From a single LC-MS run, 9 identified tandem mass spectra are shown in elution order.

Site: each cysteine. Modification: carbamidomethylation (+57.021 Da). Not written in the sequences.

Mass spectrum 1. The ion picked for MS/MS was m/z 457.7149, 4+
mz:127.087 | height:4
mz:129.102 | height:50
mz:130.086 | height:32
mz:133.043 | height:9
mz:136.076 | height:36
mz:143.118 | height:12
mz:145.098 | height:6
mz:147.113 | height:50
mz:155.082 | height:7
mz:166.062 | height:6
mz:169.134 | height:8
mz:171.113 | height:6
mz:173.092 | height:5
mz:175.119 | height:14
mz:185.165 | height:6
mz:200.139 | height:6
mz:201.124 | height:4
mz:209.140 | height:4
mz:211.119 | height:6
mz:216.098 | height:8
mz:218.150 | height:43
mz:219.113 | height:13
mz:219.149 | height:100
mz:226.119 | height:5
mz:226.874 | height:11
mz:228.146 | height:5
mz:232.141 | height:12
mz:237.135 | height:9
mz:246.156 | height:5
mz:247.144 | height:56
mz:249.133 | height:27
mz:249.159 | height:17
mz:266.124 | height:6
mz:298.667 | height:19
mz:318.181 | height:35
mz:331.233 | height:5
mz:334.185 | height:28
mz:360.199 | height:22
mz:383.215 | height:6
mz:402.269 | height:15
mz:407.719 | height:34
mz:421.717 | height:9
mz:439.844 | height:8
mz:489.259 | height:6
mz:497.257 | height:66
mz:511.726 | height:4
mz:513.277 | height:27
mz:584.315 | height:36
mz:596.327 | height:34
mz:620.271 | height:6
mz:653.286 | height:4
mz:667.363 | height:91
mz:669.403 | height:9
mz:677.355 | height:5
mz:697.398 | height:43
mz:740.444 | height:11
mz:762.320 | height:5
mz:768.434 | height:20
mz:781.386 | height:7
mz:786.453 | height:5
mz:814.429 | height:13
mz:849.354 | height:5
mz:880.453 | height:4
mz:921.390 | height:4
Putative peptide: KTTCEACPVGYREEK
Probability: 90%
Fragment assignments: 129.102: y1-H2O, 130.086: y1-NH3, 133.043: immonium C(cam), 136.076: immonium Y, 147.113: y1, 489.259: y8 2+, 620.271: b5, 781.386: y6, 880.453: y7

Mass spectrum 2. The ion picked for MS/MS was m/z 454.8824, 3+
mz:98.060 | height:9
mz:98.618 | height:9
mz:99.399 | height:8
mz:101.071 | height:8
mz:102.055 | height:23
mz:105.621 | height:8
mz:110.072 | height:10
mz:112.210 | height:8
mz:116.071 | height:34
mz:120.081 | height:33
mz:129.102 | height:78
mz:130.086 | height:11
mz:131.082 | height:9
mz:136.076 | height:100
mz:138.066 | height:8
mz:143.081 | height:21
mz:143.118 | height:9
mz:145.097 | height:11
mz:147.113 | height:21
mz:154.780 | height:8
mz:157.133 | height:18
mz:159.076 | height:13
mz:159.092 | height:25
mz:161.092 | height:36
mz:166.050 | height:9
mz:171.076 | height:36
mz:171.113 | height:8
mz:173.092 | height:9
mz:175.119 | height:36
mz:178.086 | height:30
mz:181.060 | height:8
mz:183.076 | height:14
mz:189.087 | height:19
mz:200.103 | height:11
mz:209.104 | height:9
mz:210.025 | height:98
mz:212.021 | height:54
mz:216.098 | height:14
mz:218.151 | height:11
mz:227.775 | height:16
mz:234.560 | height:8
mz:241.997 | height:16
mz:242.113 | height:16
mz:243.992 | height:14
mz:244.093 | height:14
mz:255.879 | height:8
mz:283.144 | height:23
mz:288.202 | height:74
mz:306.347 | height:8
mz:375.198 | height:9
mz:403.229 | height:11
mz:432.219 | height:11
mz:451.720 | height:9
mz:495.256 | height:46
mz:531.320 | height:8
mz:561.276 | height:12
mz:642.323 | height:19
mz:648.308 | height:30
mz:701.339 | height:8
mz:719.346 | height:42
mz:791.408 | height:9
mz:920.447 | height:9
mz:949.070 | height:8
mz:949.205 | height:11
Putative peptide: AQNEEMEKDLR
Probability: 90%
Fragment assignments: 101.071: immonium Q, 102.055: immonium E, 175.119: y1, 183.076: b2-NH3, 200.103: b2, 288.202: y2, 403.229: y3, 451.720: y7-H2O 2+, 531.320: y4, 791.408: y6, 920.447: y7

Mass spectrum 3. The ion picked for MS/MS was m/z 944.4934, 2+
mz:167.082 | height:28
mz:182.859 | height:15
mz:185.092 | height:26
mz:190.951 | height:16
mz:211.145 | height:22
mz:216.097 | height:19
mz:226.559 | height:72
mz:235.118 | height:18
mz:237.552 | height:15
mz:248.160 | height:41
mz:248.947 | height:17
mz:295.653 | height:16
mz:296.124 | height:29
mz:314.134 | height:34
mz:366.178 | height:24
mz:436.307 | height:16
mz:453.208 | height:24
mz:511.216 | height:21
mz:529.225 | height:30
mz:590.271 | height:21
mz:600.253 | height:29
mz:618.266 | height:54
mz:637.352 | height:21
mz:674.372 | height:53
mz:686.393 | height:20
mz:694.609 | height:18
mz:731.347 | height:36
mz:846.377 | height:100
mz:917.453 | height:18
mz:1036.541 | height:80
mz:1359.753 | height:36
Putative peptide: SGAPSEPLLPHQPSLETK
Probability: 90%
Fragment assignments: 216.097: b3, 248.160: y2, 296.124: int(PSE-H2O), 314.134: int(PSE), 511.216: b6-H2O, 529.225: b6, 637.352: int(PSEPLL), 674.372: y6, 686.393: int(PLLPHQ), 1036.541: y9, 1359.753: y12

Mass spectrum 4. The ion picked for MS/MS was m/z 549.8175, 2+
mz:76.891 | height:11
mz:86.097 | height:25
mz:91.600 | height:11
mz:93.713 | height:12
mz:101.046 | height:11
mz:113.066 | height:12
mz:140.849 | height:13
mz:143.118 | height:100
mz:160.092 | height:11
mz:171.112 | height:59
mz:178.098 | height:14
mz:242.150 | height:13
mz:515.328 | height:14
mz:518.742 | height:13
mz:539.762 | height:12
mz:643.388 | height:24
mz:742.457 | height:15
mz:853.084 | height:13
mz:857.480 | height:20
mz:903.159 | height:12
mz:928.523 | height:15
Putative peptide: GLADVQNLLR
Probability: 99%
Fragment assignments: 86.097: immonium L/I, 143.118: a2, 171.112: b2, 242.150: b3, 515.328: y4, 643.388: y5, 742.457: y6, 857.480: y7, 928.523: y8

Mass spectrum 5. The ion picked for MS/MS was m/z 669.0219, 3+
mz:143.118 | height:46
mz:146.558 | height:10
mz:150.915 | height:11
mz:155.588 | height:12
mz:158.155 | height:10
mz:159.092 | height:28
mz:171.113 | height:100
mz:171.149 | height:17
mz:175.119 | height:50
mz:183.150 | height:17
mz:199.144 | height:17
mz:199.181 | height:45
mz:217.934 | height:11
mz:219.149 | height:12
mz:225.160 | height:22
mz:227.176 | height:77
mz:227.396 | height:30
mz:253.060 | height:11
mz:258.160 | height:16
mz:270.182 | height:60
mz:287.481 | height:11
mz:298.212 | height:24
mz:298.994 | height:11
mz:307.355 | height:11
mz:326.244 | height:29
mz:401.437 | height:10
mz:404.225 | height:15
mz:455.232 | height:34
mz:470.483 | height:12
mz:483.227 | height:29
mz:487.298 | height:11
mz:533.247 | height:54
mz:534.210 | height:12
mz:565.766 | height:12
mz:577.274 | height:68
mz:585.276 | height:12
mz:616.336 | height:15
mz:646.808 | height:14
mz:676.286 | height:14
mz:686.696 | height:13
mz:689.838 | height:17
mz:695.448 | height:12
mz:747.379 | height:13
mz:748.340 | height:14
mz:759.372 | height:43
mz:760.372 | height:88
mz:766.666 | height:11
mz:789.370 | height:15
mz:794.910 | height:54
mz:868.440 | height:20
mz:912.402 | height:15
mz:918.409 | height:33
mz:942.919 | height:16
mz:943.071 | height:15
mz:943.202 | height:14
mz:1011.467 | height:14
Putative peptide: VAVFPIGVGDRYDEAQLR
Probability: 90%
Fragment assignments: 143.118: a2, 171.113: b2, 175.119: y1, 270.182: b3, 487.298: y4, 616.336: y5, 689.838: y12 2+, 794.910: y14 2+, 868.440: y15 2+

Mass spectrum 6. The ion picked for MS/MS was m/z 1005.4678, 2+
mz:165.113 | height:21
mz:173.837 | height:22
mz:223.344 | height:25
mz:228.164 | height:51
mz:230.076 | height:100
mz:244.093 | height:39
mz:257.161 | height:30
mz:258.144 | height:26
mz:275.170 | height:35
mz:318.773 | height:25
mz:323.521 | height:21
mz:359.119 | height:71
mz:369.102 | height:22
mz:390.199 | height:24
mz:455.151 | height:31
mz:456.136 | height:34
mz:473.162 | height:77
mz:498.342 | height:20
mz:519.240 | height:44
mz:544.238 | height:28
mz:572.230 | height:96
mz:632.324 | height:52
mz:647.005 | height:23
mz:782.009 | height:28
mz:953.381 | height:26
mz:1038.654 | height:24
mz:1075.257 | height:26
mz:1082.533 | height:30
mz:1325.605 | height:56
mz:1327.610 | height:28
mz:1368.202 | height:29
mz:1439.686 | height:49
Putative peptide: DNENVINEYSSILEDQK
Probability: 99%
Fragment assignments: 230.076: b2, 244.093: int(NE), 257.161: y2-H2O, 258.144: y2-NH3, 275.170: y2, 359.119: b3, 390.199: y3, 455.151: b4-H2O, 456.136: b4-NH3, 473.162: b4, 519.240: y4, 544.238: a5, 572.230: b5, 632.324: y5, 1082.533: y9

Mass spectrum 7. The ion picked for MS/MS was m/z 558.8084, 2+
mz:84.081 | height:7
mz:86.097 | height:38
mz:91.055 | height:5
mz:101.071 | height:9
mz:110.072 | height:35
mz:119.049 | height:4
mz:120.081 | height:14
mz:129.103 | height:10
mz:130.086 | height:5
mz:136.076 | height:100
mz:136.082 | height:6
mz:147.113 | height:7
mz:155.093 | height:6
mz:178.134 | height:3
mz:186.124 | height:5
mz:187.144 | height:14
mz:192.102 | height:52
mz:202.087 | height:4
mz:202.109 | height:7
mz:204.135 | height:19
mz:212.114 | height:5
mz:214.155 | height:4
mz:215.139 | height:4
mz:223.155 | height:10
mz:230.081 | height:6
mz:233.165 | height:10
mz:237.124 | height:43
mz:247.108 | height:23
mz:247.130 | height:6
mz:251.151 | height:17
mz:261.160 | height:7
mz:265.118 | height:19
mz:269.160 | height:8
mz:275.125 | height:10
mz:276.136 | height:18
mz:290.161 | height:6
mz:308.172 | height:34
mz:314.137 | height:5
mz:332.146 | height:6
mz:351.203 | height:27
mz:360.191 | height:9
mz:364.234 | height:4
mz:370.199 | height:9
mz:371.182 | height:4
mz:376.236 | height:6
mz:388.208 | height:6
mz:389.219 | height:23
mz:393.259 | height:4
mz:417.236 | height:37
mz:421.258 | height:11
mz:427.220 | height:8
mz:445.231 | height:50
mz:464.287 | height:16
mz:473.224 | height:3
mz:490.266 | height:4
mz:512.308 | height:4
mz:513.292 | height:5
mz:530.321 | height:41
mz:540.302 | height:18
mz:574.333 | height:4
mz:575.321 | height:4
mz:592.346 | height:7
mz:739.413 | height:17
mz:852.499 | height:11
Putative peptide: YTLFQIFGK
Probability: 99%
Fragment assignments: 84.081: immonium K-NH3, 86.097: immonium L/I, 101.071: immonium Q, 120.081: immonium F, 129.103: y1-H2O, 130.086: y1-NH3, 136.076: immonium Y, 147.113: y1, 186.124: y2-H2O, 204.135: y2, 237.124: a2, 247.108: b2-H2O, 265.118: b2, 351.203: y3, 360.191: b3-H2O, 389.219: int(LFQ), 464.287: y4, 490.266: int(TLFQ), 575.321: y5-NH3, 592.346: y5, 739.413: y6, 852.499: y7

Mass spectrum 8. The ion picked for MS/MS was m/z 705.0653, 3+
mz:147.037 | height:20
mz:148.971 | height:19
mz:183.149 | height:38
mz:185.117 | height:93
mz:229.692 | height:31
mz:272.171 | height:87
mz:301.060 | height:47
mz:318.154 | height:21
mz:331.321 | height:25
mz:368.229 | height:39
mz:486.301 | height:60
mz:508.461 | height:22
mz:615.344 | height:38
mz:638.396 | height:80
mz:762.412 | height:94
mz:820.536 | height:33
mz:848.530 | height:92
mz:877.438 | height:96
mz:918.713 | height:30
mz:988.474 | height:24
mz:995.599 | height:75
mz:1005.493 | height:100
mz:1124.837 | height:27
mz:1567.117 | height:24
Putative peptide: ISRPIAPIFIQDFETLPR
Probability: 99%
Fragment assignments: 272.171: y2, 368.229: b7 2+, 486.301: y4, 615.344: y5, 638.396: b6, 762.412: y6, 820.536: a8, 848.530: b8, 877.438: y7, 988.474: y8-NH3, 995.599: b9, 1005.493: y8

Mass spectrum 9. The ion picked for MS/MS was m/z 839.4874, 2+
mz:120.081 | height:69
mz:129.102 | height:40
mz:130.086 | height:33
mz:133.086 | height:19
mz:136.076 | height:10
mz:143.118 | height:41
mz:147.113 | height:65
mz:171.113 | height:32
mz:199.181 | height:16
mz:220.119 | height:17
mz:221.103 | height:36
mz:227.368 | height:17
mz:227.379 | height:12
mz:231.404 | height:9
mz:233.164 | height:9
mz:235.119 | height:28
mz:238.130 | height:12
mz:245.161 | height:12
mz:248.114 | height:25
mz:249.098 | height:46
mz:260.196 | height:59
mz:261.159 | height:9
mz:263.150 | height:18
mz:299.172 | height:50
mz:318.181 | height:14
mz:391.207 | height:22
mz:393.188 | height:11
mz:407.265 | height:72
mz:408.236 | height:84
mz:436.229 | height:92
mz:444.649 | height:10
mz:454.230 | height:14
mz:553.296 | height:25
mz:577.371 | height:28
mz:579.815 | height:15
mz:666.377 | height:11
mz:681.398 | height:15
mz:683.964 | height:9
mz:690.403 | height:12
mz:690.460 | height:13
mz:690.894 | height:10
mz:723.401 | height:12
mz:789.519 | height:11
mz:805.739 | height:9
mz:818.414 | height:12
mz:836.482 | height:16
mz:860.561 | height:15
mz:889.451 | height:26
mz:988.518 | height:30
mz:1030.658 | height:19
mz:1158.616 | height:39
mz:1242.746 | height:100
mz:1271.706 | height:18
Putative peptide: AVQHPDGLAVLGIFLK
Probability: 99%
Fragment assignments: 120.081: immonium F, 129.102: y1-H2O, 130.086: y1-NH3, 143.118: a2, 147.113: y1, 171.113: b2, 233.164: int(IF-CO), 235.119: int(HP), 260.196: y2, 261.159: int(IF), 299.172: b3, 318.181: int(GIF), 407.265: y3, 408.236: a4, 436.229: b4, 454.230: int(PDGLA), 553.296: int(PDGLAV), 577.371: y5, 579.815: b12 2+, 681.398: y13-H2O 2+, 690.403: y13 2+, 690.460: y6, 789.519: y7, 818.414: b8, 860.561: y8, 889.451: b9, 988.518: b10, 1030.658: y10, 1158.616: b12, 1242.746: y12, 1271.706: b13

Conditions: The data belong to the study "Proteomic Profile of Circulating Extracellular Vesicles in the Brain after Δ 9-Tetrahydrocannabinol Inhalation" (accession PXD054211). Sample organism: Rattus norvegicus. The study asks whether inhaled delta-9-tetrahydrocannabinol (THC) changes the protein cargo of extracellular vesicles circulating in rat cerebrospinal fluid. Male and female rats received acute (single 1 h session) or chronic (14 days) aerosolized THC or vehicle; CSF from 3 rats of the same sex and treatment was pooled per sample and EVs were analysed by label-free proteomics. CSF EVs isolated by size-exclusion columns, lysed in RIPA, chloroform/methanol precipitated, reduced, alkylated, trypsin digested, C18 desalted; nanoLC-MS/MS on Q Exactive HF-X with HCD, label-free quantitation, triplicate injections. The sample: strain: Wistar; material: cerebrospinal fluid extracellular vesicles; extract: size-exclusion EV isolation, RIPA lysis, tryptic digest. Protein cleavage by trypsin. Source instrument: Q Exactive HF-X.